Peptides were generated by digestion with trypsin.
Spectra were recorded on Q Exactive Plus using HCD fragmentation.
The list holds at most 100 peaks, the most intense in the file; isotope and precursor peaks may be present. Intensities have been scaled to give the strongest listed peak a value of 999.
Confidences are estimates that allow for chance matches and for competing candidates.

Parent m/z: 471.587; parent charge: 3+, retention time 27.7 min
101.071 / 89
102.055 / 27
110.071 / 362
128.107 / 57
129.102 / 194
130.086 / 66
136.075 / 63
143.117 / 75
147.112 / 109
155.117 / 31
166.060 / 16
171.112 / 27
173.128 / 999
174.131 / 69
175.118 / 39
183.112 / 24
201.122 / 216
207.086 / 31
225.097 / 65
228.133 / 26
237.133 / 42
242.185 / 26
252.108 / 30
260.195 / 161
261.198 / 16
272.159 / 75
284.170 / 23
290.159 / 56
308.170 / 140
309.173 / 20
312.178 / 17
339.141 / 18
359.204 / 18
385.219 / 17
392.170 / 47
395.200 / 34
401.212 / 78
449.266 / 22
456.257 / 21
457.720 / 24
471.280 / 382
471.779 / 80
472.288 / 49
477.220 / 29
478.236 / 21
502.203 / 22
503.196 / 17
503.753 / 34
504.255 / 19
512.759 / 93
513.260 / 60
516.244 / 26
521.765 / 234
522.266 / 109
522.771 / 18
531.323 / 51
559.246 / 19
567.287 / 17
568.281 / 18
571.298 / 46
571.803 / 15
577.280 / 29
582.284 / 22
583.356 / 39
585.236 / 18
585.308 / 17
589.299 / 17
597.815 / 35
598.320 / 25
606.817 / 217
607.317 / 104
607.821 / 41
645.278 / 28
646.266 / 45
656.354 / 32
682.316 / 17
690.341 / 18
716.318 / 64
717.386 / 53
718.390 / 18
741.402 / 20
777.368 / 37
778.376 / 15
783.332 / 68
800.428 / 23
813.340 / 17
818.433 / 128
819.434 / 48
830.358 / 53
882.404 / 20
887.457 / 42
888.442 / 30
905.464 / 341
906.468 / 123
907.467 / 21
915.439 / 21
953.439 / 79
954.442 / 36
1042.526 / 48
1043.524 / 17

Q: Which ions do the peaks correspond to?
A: y1+ 147.112 | y2+ 260.195 | y4+ 531.323 | y6+ 717.386 | y7+ 818.433 | y8+ 905.464 | y9+ 1042.526 | y9++ 521.765 | y10++ 571.298 | y11++ 606.817 | y12++ 656.354 | b2+ 201.122 | b3+ 272.159 | b11++ 577.280 | y1-H2O+ 129.102 | y1-NH3+ 130.086 | y2-H2O+ 242.185 | y7-H2O+ 800.428 | y8-H2O+ 887.457 | y8-NH3+ 888.442 | y9-H2O++ 512.759 | y11-H2O++ 597.815 | b2-H2O+ 183.112 | a2+ 173.128 | VA-CO internal 143.117 | VA internal 171.112 | HS-H2O internal 207.086 | HS internal 225.097 | VH internal 237.133 | AVH internal 308.170 | RDL internal 385.219 | AVHS internal 395.200 | Imm-H 110.071 | a2+ isotope 174.131 | y2+ isotope 261.198 | AVH internal isotope 309.173 | y9-H2O++ isotope 513.260 | y9++ isotope 522.266 | y9++ 2nd isotope 522.771 | y10++ isotope 571.803 | y11-H2O++ isotope 598.320 | y11++ isotope 607.317 | y11++ 2nd isotope 607.821 | y6+ isotope 718.390 | y7+ isotope 819.434 | y8+ isotope 906.468 | y8+ 2nd isotope 907.467 | y9+ isotope 1043.524

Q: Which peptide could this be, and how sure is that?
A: TVAVHSTADRDLK
Certainty: secure

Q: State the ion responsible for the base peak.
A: Ion: a2+. m/z: 173.128. Corresponds to the first 2 residues (TV), charge 1+, minus CO.

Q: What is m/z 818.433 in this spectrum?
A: m/z 818.433 is labelled y7+, which refers to the last 7 residues (TADRDLK), charge 1+.

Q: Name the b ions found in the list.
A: b2, b3 and b11.

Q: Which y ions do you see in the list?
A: y1, y2, y4, y6, y7, y8, y9, y10, y11 and y12.